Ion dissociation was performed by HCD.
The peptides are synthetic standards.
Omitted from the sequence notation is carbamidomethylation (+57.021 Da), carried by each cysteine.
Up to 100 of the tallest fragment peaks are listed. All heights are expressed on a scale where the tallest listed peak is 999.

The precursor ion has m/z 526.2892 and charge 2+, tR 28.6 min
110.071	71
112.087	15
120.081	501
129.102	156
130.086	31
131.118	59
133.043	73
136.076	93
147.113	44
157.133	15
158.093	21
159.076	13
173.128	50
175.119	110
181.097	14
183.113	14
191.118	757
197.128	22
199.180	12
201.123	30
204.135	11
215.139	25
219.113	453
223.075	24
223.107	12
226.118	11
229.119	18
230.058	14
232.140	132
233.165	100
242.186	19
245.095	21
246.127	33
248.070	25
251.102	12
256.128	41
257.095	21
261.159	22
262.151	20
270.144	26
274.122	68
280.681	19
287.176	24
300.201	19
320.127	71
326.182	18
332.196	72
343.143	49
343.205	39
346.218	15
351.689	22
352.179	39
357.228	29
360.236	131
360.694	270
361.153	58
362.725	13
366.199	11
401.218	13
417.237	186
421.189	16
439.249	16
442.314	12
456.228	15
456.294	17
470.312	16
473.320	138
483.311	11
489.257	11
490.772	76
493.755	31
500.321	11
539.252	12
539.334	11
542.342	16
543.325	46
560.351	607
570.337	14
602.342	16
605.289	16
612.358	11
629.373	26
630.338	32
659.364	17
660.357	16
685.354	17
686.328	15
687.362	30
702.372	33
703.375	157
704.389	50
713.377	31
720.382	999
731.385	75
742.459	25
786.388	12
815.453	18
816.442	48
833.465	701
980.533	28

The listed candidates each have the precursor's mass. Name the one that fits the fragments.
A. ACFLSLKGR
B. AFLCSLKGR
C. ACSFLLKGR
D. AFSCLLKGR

B, sequence AFLCSLKGR. b and y ion matches: 8 for A, 14 for B, 6 for C and 9 for D.

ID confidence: near certain, 99%
What each peak is: 112.087 = Imm-R-NH3; 120.081 = Imm-F; 133.043 = Imm-C(cam); 158.093 = y1-NH3; 173.128 = SL-CO internal; 175.119 = y1; 183.113 = SL-H2O internal; 191.118 = a2; 201.123 = SL internal; 219.113 = b2; 230.058 = CS-H2O internal; 232.140 = y2; 233.165 = FL-CO internal; 242.186 = LK internal; 246.127 = LC-CO internal; 248.070 = CS internal; 261.159 = FL internal; 274.122 = LC internal; 280.681 = y5^2+; 332.196 = b3; 343.143 = LCS-H2O internal; 343.205 = y3-NH3; 351.689 = y6-H2O^2+; 352.179 = y6-NH3^2+; 360.236 = y3; 360.694 = y6^2+; 361.153 = LCS internal; 417.237 = y7^2+; 421.189 = FLC internal; 456.294 = y4-NH3; 473.320 = y4; 490.772 = y8^2+; 542.342 = y5-H2O; 543.325 = y5-NH3; 560.351 = y5; 702.372 = y6-H2O; 720.382 = y6; 815.453 = y7-H2O; 816.442 = y7-NH3; 833.465 = y7; 980.533 = y8